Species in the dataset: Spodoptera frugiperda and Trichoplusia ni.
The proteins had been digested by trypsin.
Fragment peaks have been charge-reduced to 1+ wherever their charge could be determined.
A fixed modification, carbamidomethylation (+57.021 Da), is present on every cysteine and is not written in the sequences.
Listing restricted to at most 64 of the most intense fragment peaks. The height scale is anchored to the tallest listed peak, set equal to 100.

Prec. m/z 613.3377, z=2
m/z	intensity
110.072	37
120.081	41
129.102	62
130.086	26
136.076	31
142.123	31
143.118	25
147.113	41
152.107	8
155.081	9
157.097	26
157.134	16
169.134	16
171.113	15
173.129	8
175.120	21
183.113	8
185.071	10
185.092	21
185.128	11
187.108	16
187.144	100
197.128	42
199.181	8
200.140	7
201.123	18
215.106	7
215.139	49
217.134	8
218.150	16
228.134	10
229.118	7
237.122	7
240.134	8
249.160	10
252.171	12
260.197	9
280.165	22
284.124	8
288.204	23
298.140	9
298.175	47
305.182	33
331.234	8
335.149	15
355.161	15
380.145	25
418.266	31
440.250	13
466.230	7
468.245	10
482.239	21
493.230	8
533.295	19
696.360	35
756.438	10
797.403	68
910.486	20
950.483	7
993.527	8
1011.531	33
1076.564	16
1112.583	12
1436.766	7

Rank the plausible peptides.
ITTITYDLSAK (confidence 99%)

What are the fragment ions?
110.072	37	?
120.081	41	?
129.102	62	y1-H2O+
130.086	26	y1-NH3+
136.076	31	Y immonium
142.123	31	?
143.118	25	?
147.113	41	y1+
152.107	8	?
155.081	9	?
157.097	26	?
157.134	16	?
169.134	16	?
171.113	15	?
173.129	8	?
175.120	21	?
183.113	8	?
185.071	10	?
185.092	21	?
185.128	11	?
187.108	16	?
187.144	100	a2+
197.128	42	b2-H2O+
199.181	8	?
200.140	7	y2-H2O+
201.123	18	y2-NH3+
215.106	7	?
215.139	49	b2+
217.134	8	?
218.150	16	y2+
228.134	10	?
229.118	7	internal-DL
237.122	7	?
240.134	8	?
249.160	10	?
252.171	12	?
260.197	9	?
280.165	22	?
284.124	8	?
288.204	23	?
298.140	9	?
298.175	47	b3-H2O+
305.182	33	y3+
331.234	8	?
335.149	15	?
355.161	15	?
380.145	25	internal-TYD
418.266	31	y4+
440.250	13	?
466.230	7	?
468.245	10	?
482.239	21	?
493.230	8	internal-ITYD
533.295	19	y5+
696.360	35	y6+
756.438	10	?
797.403	68	y7+
910.486	20	y8+
950.483	7	?
993.527	8	y9-H2O+
1011.531	33	y9+
1076.564	16	?
1112.583	12	y10+
1436.766	7	?

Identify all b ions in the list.
b2.